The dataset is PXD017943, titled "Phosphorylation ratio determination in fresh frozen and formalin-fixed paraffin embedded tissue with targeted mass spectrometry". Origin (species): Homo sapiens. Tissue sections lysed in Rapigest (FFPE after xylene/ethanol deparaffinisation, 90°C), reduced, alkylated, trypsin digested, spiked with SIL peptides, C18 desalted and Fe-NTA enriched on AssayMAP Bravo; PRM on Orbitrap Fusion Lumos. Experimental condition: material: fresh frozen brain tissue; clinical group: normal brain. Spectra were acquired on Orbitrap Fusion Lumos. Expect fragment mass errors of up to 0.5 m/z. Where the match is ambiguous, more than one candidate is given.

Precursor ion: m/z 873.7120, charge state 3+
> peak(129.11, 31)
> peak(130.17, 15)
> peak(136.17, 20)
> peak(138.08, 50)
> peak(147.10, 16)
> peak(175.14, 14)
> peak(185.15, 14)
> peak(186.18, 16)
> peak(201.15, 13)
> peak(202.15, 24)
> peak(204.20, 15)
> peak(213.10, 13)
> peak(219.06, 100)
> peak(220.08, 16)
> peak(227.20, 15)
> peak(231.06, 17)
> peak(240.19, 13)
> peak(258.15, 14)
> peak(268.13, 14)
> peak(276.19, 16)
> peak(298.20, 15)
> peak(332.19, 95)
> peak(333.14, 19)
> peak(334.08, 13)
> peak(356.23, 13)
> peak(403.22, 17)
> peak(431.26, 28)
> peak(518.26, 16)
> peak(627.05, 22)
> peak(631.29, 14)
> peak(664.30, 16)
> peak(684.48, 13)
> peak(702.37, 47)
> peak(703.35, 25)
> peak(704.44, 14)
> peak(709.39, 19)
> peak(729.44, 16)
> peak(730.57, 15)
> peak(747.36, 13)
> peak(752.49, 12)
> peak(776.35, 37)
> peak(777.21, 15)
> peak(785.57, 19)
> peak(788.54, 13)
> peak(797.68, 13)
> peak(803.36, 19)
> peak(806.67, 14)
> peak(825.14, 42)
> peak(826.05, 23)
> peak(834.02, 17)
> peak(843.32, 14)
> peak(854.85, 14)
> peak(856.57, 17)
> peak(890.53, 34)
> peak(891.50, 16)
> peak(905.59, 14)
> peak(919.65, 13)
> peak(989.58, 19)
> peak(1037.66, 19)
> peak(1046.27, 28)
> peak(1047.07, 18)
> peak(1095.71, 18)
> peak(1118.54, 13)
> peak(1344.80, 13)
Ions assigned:
mz,ion
129.11,y1-H2O
147.10,y1
201.15,b2-H2O
219.06,b2
258.15,y2-H2O
276.19,y2
332.19,b3
403.22,a4
431.26,b4
702.37,y6
703.35,y6 isotope
803.36,y7
856.57,b15-H2O^2
890.53,y8
891.50,y8 isotope
919.65,y16^2
989.58,y9
1046.27,y19-H3PO4^2 or y18^2
1118.54,y10
Ranking:
1. AM[Oxidation]IVPSS[Phospho]PSKT[Phospho]PEEVSTPAEEEK (0.65)
2. AM[Oxidation]IVPS[Phospho]SPSKT[Phospho]PEEVSTPAEEEK (0.15)
3. AM[Oxidation]IVPSS[Phospho]PS[Phospho]KTPEEVSTPAEEEK (0.10)
These differ only in where the modification sits.
Neutral mass: 2618.114 Da